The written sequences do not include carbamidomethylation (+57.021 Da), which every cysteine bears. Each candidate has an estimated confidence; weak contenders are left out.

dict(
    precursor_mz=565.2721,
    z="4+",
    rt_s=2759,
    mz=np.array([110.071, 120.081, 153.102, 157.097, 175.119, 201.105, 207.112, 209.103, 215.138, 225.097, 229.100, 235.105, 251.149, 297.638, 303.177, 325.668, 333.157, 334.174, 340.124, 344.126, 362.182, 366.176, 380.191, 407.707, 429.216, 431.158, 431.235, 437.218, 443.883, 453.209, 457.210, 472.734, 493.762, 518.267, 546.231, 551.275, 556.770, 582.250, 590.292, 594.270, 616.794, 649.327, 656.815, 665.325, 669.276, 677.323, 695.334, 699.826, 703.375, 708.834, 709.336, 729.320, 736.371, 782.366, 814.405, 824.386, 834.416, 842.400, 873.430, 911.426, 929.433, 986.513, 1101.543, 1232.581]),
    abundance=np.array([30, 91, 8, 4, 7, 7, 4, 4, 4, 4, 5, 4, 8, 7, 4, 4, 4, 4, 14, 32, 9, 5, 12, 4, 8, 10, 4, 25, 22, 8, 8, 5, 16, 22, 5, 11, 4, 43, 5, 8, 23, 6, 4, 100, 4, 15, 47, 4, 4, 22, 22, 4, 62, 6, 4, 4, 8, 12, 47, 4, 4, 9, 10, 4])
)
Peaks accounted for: 175.119: y1 +R | 303.177: y2 +Q | 431.235: y3 +Q | 518.267: y4 +S | 736.371: y6 +AF | 873.430: y7 +H | 437.218: y7^2 | 986.513: y8 +I | 493.762: y8^2 | 1101.543: y9 +D | 551.275: y9^2 | 1232.581: y10 +M | 616.794: y10^2 | 443.883: y11^3 +P | 708.834: y12^2 +S | 782.366: y13^2 +F | 380.191: b3 +EIH | 582.250: b5 +SD | 695.334: b6 +I | 842.400: b7 +F | 929.433: b8 +S | 699.826: y12-18^2 | 362.182: b3-18 | 677.323: b6-18 | 824.386: b7-18 | 911.426: b8-18 | 215.138: a2 | 814.405: a7 | 201.105: int PM-28 | 207.112: int FS-28 | 209.103: int HA | 225.097: int HS | 229.100: int PM | 235.105: int FS | 251.149: int IH | 340.124: int HSD | 344.126: int PMD | 366.176: int DIH | 431.158: int SPMD | 453.209: int IHSD | 457.210: int PMDI | 594.270: int PMDIH | 110.071: imm(H) | 120.081: imm(F) | 709.336: y12^2+i
Match: EIHSDIFSPMDIHAFSQQR [99%]
Molecular formula: C99H148N28O31S; Monoisotopic mass: 2257.0586 Da; Organism: Homo sapiens; Precursor neutral mass: 2257.059 Da; Stretches of unproven order: E1-H3, S4-D5, A14-F15

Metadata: Taxonomy: Homo sapiens. The sample was digested using trypsin. Spectra were acquired by HCD fragmentation.